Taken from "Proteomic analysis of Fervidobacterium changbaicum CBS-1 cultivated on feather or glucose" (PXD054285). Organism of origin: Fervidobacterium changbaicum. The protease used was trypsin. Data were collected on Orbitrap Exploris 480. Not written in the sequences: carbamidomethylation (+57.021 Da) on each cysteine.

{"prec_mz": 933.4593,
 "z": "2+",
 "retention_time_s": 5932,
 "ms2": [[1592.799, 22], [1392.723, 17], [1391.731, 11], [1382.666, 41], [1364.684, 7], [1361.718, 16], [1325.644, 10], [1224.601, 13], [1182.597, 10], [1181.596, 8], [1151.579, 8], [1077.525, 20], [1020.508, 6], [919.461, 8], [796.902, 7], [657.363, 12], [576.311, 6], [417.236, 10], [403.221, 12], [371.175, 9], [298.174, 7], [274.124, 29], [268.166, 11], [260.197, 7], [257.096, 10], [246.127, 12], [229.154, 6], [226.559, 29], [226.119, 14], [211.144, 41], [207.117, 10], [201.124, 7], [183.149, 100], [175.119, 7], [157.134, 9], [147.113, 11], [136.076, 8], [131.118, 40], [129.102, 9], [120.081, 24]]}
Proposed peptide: LCPIGTFGTFDSYFIK
Chance of being right: 99%
Calculated monoisotopic mass: 1864.9070 Da
Error: -1.6 ppm
Matched intensity: 40%
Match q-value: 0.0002
Source protein: M42 family peptidase (CBS1_07220, A0AAE5XCM4)
Residues: 142-157
Observed mass: 1864.904 Da
Annotated peaks:
y(12)	1382.666
b(2)	274.124
imm. F	120.081
y(14)	1592.799
y(9)	1077.525
y(10)	1224.601
y(5)	657.363
a(2)	246.127
y(1)	147.113
int. PIG	268.166
y(11)	1325.644
y(1)-H2O	129.102
b(3)	371.175
y(7)	919.461
imm. Y	136.076
y(14)^2	796.902
y(2)	260.197
y(8)	1020.508